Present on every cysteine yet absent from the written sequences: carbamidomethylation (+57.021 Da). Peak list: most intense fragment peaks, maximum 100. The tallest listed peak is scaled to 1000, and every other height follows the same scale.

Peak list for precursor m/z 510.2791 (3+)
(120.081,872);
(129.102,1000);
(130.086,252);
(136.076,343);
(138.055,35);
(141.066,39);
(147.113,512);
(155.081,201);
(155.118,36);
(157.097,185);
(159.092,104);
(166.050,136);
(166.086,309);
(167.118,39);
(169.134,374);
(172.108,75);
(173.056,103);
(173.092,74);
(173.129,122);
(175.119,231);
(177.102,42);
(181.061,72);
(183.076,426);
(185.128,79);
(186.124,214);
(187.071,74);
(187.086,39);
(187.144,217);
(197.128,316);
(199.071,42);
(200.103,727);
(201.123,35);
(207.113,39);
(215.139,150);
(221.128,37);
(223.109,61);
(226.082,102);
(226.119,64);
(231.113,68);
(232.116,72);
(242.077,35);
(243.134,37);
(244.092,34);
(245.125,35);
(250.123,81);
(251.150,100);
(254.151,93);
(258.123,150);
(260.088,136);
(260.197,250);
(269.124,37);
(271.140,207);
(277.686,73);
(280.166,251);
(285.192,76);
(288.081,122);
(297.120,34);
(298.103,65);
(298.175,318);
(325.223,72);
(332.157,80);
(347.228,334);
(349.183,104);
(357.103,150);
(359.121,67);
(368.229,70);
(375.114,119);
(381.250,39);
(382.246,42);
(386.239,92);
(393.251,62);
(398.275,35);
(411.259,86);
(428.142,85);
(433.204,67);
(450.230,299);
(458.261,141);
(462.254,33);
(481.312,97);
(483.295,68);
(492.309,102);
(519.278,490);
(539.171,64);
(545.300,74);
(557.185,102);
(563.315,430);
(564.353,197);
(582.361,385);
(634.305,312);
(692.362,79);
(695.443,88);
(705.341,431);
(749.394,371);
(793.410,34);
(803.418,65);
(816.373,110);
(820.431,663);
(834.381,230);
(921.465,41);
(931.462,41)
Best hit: VGKPVTIEADGDSIK (prob. 0.99)
Calculated mass: 1527.8144 Da | Explained intensity: 38% | Bonds covered: 13 of 14 | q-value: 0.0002 | Taxon: Treponema denticola | Residues whose order the peaks leave open: V1-G2
Identified fragments: 129.102 = a2, 130.086 = y1-NH3, 147.113 = y1, 157.097 = b2, 242.077 = internal GDS-H2O, 244.092 = internal ADG, 260.088 = internal GDS, 260.197 = y2, 280.166 = internal PVT-H2O, 285.192 = b3, 288.081 = internal DGD, 298.175 = internal PVT, 325.223 = internal KPV, 347.228 = y3, 359.121 = internal ADGD, 375.114 = internal DGDS, 382.246 = b4, 411.259 = internal PVTI, 462.254 = y4, 481.312 = b5, 519.278 = y5, 564.353 = b6-H2O, 582.361 = b6, 634.305 = y6, 695.443 = b7, 705.341 = y7, 816.373 = y8-H2O, 834.381 = y8

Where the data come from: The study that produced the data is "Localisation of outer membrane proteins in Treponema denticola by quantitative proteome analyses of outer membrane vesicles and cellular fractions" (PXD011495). The sample material stems from Treponema denticola ATCC 35405. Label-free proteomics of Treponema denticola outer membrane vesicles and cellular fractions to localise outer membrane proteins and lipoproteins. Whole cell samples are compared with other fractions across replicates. Experimental condition: strain: ATCC 35405. Enzymatic digestion was performed using trypsin. MS instrument: Q Exactive.